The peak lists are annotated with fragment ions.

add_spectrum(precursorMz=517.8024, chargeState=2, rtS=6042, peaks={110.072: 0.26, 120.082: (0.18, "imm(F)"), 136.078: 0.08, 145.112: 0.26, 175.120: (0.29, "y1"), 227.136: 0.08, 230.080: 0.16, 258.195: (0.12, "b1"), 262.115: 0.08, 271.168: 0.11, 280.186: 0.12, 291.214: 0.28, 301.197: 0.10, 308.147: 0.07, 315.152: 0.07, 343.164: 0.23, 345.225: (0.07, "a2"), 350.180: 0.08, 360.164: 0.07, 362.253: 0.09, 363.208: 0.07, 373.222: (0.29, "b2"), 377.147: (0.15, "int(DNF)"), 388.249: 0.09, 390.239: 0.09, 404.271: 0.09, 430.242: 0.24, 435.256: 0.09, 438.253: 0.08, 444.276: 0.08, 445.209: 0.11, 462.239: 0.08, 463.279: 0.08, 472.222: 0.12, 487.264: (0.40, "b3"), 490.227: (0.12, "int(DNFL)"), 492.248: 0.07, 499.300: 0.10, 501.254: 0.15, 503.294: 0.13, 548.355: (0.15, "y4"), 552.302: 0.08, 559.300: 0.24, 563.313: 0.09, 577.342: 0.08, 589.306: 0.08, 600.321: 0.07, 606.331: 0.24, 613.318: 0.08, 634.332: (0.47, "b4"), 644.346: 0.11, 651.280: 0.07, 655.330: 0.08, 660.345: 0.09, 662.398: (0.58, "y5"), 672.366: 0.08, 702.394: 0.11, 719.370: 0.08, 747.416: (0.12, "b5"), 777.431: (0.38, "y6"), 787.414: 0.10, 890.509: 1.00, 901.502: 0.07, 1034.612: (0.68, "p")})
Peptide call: [+144.1021]-LDNFLLR
How sure: 0.99
Modified residues: an iTRAQ 4-plex tag on the N-terminus
Elemental formula: C45[13C]3H79N12[15N]O12
Monoisotopic mass: 1033.6042 Da
Share of listed intensity explained: 38%
Backbone bonds with an ion: 6 of 6
Measured neutral mass: 1033.590 Da

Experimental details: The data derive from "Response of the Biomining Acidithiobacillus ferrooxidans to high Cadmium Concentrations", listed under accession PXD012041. Species of origin: Acidithiobacillus ferrooxidans ATCC 53993. Conditions of this sample: strain: ATCC 53993; material: cells; itraq mix: control (114), adapted to 100 mM CdSO4 (115), 60 min shock in 75 mM CdSO4 (116). Proteolytic enzyme: trypsin. Mass spectrometer used: TripleTOF 5600.